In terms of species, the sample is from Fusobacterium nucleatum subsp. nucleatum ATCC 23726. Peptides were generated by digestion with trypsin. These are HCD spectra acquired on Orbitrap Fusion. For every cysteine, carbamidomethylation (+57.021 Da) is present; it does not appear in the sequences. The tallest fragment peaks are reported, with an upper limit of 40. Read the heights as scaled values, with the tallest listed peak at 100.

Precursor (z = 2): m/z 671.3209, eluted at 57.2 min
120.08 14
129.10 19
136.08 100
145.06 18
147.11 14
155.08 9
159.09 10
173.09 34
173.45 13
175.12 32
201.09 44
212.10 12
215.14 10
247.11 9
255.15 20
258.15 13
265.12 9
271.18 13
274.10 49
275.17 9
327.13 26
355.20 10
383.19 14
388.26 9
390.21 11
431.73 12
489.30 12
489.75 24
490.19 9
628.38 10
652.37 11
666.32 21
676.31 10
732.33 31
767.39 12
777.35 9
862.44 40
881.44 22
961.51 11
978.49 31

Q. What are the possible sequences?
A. AEYPNDYTLQK, 99%

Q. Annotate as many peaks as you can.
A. y1+ = 147.11 | y2+ = 275.17 | y3+ = 388.26 | y4+ = 489.30 | y5+ = 652.37 | y6+ = 767.39 | y7+ = 881.44 | y8+ = 978.49 | y8++ = 489.75 | b2+ = 201.09 | y1-H2O+ = 129.10 | y2-NH3+ = 258.15 | a2+ = 173.09 | PN internal = 212.10 | TL internal = 215.14 | YT-H2O internal = 247.11 | YT internal = 265.12 | PND internal = 327.13 | YPND internal = 490.19 | Imm-Y = 136.08

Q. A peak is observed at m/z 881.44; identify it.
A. What appears at m/z 881.44 is y7+, namely the last 7 residues (NDYTLQK), charge 1+.

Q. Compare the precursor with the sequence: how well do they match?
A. The error is +1.8 ppm, given a calculated m/z of 671.3197.

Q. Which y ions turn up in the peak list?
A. y1, y2, y3, y4, y5, y6, y7 and y8.